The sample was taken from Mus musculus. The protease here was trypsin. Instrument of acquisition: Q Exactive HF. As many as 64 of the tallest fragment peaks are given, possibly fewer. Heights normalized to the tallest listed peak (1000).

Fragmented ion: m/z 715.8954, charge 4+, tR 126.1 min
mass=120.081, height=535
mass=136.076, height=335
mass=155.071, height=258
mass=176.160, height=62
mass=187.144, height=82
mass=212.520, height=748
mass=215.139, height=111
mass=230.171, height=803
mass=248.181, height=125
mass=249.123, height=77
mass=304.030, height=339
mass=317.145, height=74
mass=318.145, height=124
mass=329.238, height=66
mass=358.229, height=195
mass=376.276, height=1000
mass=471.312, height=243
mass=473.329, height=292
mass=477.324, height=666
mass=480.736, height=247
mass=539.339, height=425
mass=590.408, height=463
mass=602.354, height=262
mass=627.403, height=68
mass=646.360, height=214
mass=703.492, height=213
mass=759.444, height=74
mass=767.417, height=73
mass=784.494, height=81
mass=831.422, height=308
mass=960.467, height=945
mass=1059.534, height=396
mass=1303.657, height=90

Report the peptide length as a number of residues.
Length: 21 residues.

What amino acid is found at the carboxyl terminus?
That is lysine (K).

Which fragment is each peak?
y1+ 376.276, y2+ 477.324, y3+ 590.408, y4+ 703.492, b1+ 358.229, b2+ 471.312, b3+ 602.354, b5+ 831.422, b6+ 960.467, b7+ 1059.534, b9+ 1303.657, TI-CO internal 187.144, TI internal 215.139, FT internal 249.123, imm. F 120.081, imm. Y 136.076, tag ion 230.171

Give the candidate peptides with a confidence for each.
(tmt)-QLMDNEVLMAFTSYATIILTK(tmt) (99%)

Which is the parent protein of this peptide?
Microsomal glutathione S-transferase 1 (Mgst1, Q91VS7), residues 6 to 26.